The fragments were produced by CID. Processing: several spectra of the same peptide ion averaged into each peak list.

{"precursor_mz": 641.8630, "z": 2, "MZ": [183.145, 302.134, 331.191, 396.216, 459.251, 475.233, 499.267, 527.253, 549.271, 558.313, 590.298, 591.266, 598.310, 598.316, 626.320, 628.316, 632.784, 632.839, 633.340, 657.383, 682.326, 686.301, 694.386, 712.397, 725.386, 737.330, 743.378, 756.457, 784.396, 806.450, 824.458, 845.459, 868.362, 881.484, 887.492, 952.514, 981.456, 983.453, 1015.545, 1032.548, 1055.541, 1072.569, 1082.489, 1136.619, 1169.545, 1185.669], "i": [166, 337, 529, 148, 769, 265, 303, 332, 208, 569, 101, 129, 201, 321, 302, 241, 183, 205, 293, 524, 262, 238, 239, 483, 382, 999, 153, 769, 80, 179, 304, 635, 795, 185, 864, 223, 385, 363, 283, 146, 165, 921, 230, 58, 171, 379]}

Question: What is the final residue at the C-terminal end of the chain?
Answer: K = lysine.

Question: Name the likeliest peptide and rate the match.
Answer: PLGQMVVVGAPSK, probability 0.99

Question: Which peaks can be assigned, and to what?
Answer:
| m/z | ion |
|---|---|
| 183.145 | a(2)+ |
| 331.191 | y(3)+ |
| 396.216 | b(4)+ |
| 459.251 | y(5)+ |
| 499.267 | y(10)-H2O++ |
| 527.253 | b(5)+ |
| 558.313 | y(6)+ |
| 626.320 | b(6)+ |
| 632.839 | precursor-H2O++ |
| 633.340 | precursor-NH3++ |
| 657.383 | y(7)+ |
| 725.386 | b(7)+ |
| 756.457 | y(8)+ |
| 806.450 | b(8)-H2O+ |
| 824.458 | b(8)+ |
| 881.484 | b(9)+ |
| 887.492 | y(9)+ |
| 952.514 | b(10)+ |
| 1015.545 | y(10)+ |
| 1032.548 | b(11)-NH3+ |
| 1055.541 | y(11)-NH3+ |
| 1072.569 | y(11)+ |
| 1136.619 | b(12)+ |
| 1185.669 | y(12)+ |

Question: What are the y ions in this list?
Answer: y3, y5, y6, y7, y8, y9, y10, y11 and y12.

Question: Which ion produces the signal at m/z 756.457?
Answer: The peak at m/z 756.457 belongs to y(8)+, i.e. the last 8 residues (VVVGAPSK), charge 1+.

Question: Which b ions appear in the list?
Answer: b4, b5, b6, b7, b8, b9, b10 and b12.